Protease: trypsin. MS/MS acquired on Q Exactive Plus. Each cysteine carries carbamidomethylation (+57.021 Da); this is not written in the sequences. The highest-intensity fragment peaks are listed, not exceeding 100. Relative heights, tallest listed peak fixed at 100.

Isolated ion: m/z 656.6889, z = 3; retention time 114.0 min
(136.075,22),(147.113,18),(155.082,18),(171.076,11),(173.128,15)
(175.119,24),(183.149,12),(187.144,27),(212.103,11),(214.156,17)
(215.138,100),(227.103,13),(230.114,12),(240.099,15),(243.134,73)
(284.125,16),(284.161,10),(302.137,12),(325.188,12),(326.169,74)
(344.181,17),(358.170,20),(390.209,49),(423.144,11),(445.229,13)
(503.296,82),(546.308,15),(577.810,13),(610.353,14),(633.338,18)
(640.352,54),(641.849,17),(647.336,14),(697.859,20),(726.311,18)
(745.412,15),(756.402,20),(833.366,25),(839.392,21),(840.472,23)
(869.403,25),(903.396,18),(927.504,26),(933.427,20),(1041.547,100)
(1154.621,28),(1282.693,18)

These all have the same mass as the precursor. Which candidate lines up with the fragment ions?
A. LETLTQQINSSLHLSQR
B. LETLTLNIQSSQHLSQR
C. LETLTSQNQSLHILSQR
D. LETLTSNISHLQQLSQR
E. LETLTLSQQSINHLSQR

Answer A: LETLTQQINSSLHLSQR.

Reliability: secure
Ions assigned:
mz,ion
175.119,y1
212.103,TQ-H2O internal
215.138,a2
230.114,TQ internal
243.134,b2
326.169,b3-H2O
344.181,b3
358.170,TQQ internal
390.209,y3
445.229,ETLT internal
503.296,y4
577.810,y10²⁺
633.338,y11-NH3²⁺
640.352,y5
641.849,y11²⁺
756.402,y13²⁺
840.472,y7
927.504,b8
1041.547,b9
1154.621,y10
1282.693,y11